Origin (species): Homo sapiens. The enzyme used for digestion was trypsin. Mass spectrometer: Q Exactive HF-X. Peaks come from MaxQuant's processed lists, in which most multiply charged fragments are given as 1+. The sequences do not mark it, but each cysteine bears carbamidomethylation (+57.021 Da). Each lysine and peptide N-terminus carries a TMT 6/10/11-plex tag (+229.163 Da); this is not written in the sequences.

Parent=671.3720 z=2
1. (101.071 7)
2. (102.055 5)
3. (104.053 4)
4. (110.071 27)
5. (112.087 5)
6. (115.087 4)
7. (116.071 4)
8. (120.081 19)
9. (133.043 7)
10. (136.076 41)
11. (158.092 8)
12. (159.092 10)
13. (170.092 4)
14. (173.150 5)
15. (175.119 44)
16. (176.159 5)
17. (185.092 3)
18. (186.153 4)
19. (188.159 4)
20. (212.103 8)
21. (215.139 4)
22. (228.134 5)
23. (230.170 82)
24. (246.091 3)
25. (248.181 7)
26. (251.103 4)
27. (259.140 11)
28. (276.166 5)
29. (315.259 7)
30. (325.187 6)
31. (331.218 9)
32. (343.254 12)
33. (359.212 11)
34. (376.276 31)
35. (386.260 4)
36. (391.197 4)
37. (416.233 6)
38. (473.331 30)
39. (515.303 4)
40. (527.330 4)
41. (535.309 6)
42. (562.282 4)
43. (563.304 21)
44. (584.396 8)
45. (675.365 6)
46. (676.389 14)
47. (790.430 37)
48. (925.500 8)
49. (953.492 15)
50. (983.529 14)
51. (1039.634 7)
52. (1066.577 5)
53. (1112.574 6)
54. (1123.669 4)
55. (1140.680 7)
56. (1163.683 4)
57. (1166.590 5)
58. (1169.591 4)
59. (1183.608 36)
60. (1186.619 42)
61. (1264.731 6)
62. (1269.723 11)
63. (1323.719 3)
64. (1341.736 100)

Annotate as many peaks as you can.
175.119 y1 +R | 276.166 y2 +T | 983.529 y8 | 359.212 b1 +E | 416.233 b2 +G | 563.304 b3 +F | 676.389 b4 +I | 790.430 b5 +N | 953.492 b6 +Y | 1066.577 b7 +L | 158.092 y1-NH3 | 259.140 y2-NH3 | 331.218 a1 | 535.309 a3 | 925.500 a6 | 1341.736 parent | 391.197 int. INY | 102.055 immonium E | 112.087 immonium R-NH3 | 120.081 immonium F | 136.076 immonium Y | 230.170 tag ion

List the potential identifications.
EGFINYLTR
Confidence in the match: 99%

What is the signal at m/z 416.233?
The identity of the m/z 416.233 peak is b2: the first 2 residues (EG), charge 1+.

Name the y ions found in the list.
y1, y2 and y8.